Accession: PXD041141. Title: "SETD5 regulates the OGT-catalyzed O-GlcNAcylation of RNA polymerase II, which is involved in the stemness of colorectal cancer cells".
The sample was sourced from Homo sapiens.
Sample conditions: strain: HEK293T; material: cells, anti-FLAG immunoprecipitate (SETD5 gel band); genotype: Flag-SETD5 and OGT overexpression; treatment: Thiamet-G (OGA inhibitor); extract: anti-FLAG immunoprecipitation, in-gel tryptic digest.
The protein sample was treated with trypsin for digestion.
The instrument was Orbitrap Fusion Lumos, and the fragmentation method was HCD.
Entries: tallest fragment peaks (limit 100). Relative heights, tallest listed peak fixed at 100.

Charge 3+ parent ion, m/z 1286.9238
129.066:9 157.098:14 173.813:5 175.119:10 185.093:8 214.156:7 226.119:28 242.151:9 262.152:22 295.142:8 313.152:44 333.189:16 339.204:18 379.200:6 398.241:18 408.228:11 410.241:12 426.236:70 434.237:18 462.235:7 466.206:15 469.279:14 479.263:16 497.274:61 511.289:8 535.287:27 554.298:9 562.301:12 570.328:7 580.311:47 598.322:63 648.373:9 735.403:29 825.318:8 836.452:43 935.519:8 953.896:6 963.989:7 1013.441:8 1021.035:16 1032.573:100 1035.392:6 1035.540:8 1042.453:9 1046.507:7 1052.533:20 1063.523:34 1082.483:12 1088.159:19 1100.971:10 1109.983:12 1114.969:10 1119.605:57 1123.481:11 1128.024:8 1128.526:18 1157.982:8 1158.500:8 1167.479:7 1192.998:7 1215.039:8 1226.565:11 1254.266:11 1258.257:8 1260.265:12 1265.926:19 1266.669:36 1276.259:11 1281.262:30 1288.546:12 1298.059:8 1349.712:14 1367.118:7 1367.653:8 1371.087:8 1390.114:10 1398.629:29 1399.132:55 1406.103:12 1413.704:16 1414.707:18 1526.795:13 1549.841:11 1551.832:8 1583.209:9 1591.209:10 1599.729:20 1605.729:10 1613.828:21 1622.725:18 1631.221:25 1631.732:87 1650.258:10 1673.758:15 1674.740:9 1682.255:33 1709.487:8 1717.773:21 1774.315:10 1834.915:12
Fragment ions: 175.119 y1, 262.152 y2, 333.189 y3, 434.237 y4, 535.287 y5, 648.373 y6, 735.403 y7, 836.452 y8, 935.519 y9, 1032.573 y10, 1119.605 y11, 1266.669 y12, 1413.704 y13, 1526.795 y14, 1613.828 y15, 1052.533 y19^2+, 1128.024 y20^2+, 1398.629 y25^2+, 1631.221 y30^2+, 185.093 b2, 313.152 b3, 426.236 b4, 497.274 b5, 598.322 b6, 1063.523 b11, 1013.441 b19^2+, 1123.481 b21^2+, 1349.712 y13-CH4SO, 1390.114 y25-NH3^2+, 1622.725 y30-NH3^2+, 295.142 b3-H2O, 408.228 b4-H2O, 479.263 b5-H2O, 580.311 b6-H2O, 1114.969 b21-NH3^2+, 1157.982 b22-H2O^2+, 1288.546 b24-NH3^2+, 157.098 a2, 398.241 a4, 469.279 a5, 570.328 a6, 1281.262 p-NH3^3+, 214.156 internal QL-CO, 226.119 internal PQ, 242.151 internal QL, 339.204 internal PQL, 410.241 internal PQLA, 466.206 internal PGSSH, 511.289 internal PQLAT, 1128.526 y20^2+ iso1, 1399.132 y25^2+ iso1, 1414.707 y13 iso1, 1631.732 y30^2+ iso1
Proposed sequence: SPQLATPGSSHPGEEEC(triox)RNGYSLM(ox)FSPVTSLTTASR, probability 85%
Modified residues: trioxidation on C17 and oxidation on M24
Molecular formula: C160H252N46O61S2
Precursor mass error: +0.6 ppm
Share of listed intensity explained: 73%
Observed mass: 3857.750 Da
Order not shown by the fragments: S1-P2, P7-H11, P12-E16, R18-N19, G20-Y21